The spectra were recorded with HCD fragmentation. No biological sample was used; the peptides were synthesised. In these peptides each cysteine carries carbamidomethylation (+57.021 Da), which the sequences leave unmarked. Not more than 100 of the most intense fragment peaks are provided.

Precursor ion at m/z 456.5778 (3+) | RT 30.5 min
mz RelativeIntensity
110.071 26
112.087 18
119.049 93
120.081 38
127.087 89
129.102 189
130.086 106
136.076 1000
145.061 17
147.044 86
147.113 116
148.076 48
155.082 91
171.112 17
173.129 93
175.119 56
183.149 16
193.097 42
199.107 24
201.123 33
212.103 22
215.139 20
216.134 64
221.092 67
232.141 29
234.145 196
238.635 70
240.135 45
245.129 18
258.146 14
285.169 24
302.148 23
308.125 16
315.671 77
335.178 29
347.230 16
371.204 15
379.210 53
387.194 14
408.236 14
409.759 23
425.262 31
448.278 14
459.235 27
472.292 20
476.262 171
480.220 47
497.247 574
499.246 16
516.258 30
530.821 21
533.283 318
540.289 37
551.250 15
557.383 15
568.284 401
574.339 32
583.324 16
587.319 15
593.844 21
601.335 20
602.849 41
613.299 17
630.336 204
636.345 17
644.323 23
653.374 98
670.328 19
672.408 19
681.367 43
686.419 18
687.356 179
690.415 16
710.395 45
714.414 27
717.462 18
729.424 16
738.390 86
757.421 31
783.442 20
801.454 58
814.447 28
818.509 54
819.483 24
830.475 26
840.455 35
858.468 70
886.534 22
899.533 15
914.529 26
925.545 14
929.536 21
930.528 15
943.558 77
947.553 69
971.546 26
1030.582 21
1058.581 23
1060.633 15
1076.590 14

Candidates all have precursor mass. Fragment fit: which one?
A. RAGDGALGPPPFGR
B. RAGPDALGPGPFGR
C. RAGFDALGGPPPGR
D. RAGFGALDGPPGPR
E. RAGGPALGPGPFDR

(B)

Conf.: firm
Explained peaks: 112.087 (imm R-NH3), 120.081 (imm F), 175.119 (y1), 212.103 (int. GPG), 232.141 (y2), 238.635 (y4 2+), 285.169 (b3), 302.148 (int. GPF), 315.671 (y6 2+), 379.210 (y3), 459.235 (y4-NH3), 476.262 (y4), 480.220 (b5-NH3), 497.247 (b5), 516.258 (y5-NH3), 533.283 (y5), 540.289 (a6), 568.284 (b6), 630.336 (y6), 653.374 (a7), 670.328 (y7-NH3), 681.367 (b7), 687.356 (y7), 710.395 (a8), 738.390 (b8)